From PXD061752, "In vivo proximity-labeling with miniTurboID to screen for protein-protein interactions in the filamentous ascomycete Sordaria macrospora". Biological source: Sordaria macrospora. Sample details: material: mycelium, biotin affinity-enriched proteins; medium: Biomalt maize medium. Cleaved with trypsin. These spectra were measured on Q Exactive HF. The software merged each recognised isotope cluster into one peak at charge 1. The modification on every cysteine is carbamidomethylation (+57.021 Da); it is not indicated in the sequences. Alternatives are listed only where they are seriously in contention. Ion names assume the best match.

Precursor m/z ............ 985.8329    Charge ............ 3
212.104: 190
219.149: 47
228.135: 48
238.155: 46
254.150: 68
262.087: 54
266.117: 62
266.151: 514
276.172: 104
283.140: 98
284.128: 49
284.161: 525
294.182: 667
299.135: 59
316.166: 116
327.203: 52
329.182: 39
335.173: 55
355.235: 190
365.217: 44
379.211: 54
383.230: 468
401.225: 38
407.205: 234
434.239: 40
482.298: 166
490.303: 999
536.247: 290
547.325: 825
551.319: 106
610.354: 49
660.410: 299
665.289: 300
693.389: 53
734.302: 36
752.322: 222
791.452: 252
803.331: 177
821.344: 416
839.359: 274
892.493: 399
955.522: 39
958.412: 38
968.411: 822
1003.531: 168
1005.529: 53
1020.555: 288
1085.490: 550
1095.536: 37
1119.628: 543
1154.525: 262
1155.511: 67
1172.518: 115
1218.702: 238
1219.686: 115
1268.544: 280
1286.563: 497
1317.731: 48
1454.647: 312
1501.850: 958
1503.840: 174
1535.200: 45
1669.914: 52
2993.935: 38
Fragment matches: 294.18 (y2) | 490.30 (y4) | 547.33 (y5) | 660.41 (y6) | 791.45 (y7) | 892.49 (y8) | 1020.56 (y9) | 1119.63 (y10) | 1218.70 (y11) | 1501.85 (y14) | 1669.91 (y16) | 407.21 (b3) | 536.25 (b4) | 665.29 (b5) | 752.32 (b6) | 839.36 (b7) | 1085.49 (b9) | 1172.52 (b10) | 1286.56 (b11) | 1454.65 (b13) | 276.17 (y2-H2O) | 1003.53 (y9-NH3) | 551.32 (y10-H2O++) | 734.30 (b6-H2O) | 821.34 (b7-H2O) | 968.41 (b8-H2O) | 1154.53 (b10-H2O) | 1155.51 (b10-NH3) | 1268.54 (b11-H2O) | 379.21 (a3) | 212.10 (int. NP) | 228.14 (int. VQ) | 254.15 (int. GPV) | 266.15 (int. PAP) | 283.14 (int. NPA) | 284.16 (int. PSV) | 299.14 (int. SNP) | 327.20 (int. VVQ) | 329.18 (int. VQT) | 383.23 (int. PSVV) | 482.30 (int. PSVVV) | 610.35 (int. PSVVVQ)
Interpretation: (+27.99)-QLHEESSFVSNPAPSVVVQTMLGPVFK
ID confidence: probable
Other contenders: none
Modifications: formylation on the N-terminus
Elemental formula: C133H207N33O41S
Monoisotopic mass: 2954.4848 Da
Precursor mass error: -2.7 ppm
Matched intensity: 89%
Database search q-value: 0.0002
Organism: Sordaria macrospora
Order taken from the database: Q1-H3, F8-V9, P12-A13, P14-V16, P24-V25, F26-K27